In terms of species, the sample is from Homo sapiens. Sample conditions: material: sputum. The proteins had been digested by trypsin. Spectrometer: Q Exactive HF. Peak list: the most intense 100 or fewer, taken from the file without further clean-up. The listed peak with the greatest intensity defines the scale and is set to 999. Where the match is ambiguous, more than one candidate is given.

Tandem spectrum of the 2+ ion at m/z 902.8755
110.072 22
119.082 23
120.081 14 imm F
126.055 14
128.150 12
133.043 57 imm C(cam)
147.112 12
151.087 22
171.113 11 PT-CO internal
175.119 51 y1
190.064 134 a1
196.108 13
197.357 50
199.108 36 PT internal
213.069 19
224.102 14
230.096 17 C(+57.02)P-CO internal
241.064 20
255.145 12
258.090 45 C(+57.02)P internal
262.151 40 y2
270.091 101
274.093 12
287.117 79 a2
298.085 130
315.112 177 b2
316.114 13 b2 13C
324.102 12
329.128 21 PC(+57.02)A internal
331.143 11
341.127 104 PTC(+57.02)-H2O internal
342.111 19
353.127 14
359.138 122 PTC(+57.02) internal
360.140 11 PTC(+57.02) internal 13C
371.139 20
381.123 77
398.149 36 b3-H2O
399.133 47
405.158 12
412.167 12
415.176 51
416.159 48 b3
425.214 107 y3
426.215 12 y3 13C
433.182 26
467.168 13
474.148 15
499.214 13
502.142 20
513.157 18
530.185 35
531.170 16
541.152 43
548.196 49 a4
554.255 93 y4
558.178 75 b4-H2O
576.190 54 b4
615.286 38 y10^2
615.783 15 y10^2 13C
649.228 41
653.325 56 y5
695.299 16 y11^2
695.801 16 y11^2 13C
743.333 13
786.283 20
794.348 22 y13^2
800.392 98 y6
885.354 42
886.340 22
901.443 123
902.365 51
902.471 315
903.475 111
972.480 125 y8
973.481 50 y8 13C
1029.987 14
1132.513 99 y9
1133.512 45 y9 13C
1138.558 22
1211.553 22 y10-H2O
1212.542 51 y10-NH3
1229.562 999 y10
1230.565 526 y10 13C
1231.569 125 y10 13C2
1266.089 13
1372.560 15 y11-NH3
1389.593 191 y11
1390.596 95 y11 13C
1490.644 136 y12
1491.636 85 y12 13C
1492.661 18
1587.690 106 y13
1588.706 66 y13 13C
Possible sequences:
- (+57.02)-C(+57.02)PTC(+57.02)PC(+57.02)ATFVEYSR, probable, 90%
Modified residues: carbamidomethylation on the N-terminus, carbamidomethylation on C1, carbamidomethylation on C4 and carbamidomethylation on C6; Chemical formula: C75H113N21O25S3; Theoretical neutral mass: 1803.7379 Da; Backbone bonds with an ion: 12 of 13; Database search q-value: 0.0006; Species: Homo sapiens; Precursor neutral mass: 1803.736 Da